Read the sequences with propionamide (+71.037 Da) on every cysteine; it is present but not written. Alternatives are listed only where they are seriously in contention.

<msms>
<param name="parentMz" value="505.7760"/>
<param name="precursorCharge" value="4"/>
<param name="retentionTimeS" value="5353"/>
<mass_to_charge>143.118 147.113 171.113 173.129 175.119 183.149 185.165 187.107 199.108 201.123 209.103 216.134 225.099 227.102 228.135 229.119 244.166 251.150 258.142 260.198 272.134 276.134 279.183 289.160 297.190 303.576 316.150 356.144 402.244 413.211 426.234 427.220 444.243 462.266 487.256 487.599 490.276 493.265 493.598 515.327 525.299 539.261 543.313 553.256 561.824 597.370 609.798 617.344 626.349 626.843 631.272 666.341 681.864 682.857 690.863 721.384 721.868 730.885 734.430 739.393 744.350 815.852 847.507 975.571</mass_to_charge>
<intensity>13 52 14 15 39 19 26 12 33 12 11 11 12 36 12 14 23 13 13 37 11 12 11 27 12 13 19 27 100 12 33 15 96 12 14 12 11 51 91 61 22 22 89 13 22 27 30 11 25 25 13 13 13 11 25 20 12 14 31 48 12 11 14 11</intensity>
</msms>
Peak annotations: 147.113 = y1, 187.107 = int. SV, 199.108 = b2-NH3, 201.123 = int. VE-CO, 216.134 = b2, 225.099 = int. HS, 227.102 = int. PE, 229.119 = int. VE, 251.150 = int. IH, 260.198 = y2, 276.134 = int. FQ, 297.190 = b3-H2O, 316.150 = int. SVE, 356.144 = int. PEE, 426.234 = b4-H2O, 427.220 = b4-NH3, 444.243 = b4, 493.265 = y12+++, 493.598 = y12+++ isotope, 525.299 = b5-H2O, 543.313 = b5, 561.824 = y9++, 597.370 = y5, 617.344 = y10-H2O++, 626.349 = y10++, 631.272 = int. PEEFQ, 681.864 = y11-H2O++, 690.863 = y11++, 730.885 = y12-NH3++, 734.430 = y6, 739.393 = y12++, 744.350 = int. PEEFQI, 847.507 = y7, 975.571 = y8
Suggested sequence: KSVEVPEEFQIHSHLLK (almost certain, 99%)
PTMs: none
Explained intensity: 61%
Protein match: 2-oxoadipate dehydrogenase complex component E1 (DHTKD1, A0A3Q1M6S6)
Observed mass: 2019.075 Da
Residues the ladder does not order: K1-S2, V3-E4, S13-L15

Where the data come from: The sample was obtained from Bos taurus. Experimental condition: strain: German Holstein; material: kidney cortex and medulla; medium: total mixed ration, 15% crude protein. The digesting enzyme was trypsin. Analysis was carried out on Q Exactive HF.